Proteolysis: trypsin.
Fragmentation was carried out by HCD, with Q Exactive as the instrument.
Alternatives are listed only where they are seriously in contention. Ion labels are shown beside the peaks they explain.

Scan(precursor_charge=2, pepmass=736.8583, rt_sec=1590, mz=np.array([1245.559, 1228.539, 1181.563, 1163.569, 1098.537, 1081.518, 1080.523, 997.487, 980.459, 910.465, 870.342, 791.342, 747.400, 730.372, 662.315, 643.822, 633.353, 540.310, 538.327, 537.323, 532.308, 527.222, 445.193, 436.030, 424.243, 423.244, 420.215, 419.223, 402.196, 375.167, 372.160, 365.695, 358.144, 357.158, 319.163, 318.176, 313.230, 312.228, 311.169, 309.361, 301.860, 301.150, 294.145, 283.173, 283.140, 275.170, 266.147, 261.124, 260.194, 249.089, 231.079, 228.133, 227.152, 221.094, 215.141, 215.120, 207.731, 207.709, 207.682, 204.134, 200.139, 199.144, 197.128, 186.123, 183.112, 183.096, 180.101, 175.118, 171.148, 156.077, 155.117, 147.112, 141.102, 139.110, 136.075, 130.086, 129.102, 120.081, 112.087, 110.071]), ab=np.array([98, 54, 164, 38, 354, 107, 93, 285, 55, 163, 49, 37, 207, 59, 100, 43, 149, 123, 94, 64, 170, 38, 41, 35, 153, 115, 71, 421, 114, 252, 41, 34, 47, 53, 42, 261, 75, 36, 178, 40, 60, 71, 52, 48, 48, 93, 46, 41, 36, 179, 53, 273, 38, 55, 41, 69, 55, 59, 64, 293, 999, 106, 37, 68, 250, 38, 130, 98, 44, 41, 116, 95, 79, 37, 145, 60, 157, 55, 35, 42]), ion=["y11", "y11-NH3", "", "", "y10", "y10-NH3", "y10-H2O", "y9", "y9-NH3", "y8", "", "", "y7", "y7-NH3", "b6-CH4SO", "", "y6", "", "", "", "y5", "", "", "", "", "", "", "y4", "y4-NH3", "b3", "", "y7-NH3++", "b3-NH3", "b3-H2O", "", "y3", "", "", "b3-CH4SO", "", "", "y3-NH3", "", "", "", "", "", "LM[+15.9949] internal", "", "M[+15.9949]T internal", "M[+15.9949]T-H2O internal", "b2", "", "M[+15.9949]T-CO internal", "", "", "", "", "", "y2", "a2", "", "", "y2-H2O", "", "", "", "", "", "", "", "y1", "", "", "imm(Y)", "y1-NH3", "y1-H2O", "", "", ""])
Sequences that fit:
* NLM[+15.9949]TSYNTLTNGK: secure, 99%
Share of listed intensity explained: 65% | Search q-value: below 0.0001 | Neutral mass: 1471.702 Da | Residues the ladder does not order: N1-L2